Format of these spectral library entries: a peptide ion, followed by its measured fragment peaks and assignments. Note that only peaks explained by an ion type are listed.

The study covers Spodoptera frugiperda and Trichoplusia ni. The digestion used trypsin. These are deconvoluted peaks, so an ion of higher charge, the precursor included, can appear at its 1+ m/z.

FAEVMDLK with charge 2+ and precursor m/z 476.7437
1) 120.081   999 imm(F)
2) 191.118   410 a2
3) 734.375   309 y6
4) 805.409   308 y7
5) 260.198   277 y2
6) 201.124   208 internal EV-CO
7) 147.113   177 y1
8) 219.113   171 b2
9) 129.102   154 y1-H2O
10) 375.221   136 y3
11) 506.265   135 y4
12) 605.334   126 y5
13) 229.119   112 internal EV
14) 346.141   64 internal VMD
15) 130.086   64 y1-NH3
16) 459.229   61 internal VMDL
17) 348.155   49 b3
18) 201.088   47 internal AE
19) 247.077   37 internal MD
Certainty: secure, 99%

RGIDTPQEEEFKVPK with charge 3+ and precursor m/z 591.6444
1) 543.289   999 b5
2) 442.241   423 b4
3) 244.166   321 y2
4) 1529.752   260 b13
5) 129.102   241 y1-H2O
6) 768.400   225 b7
7) 1005.528   206 y8
8) 1302.601   149 b11
9) 876.487   131 y7
10) 897.440   124 b8
11) 226.118   110 internal PQ
12) 525.281   82 b5-H2O
13) 1155.519   79 b10
14) 618.396   68 y5
15) 276.170   65 internal FK
16) 120.081   60 imm(F)
17) 226.155   60 y2-H2O
18) 343.234   60 y3
19) 147.113   55 y1
20) 217.082   52 internal DT
21) 515.292   52 a5
22) 747.443   49 y6
23) 1116.562   37 y9-NH3
24) 1133.568   27 y9
25) 756.380   26 b13-H2O++
26) 1026.482   24 b9
27) 259.093   22 internal EE
28) 355.163   21 internal PQE
29) 471.331   21 y4
30) 740.406   21 a7
31) 880.427   21 b8-NH3
32) 241.081   21 internal EE-H2O
33) 309.701   20 y5++
Certainty: secure, 99%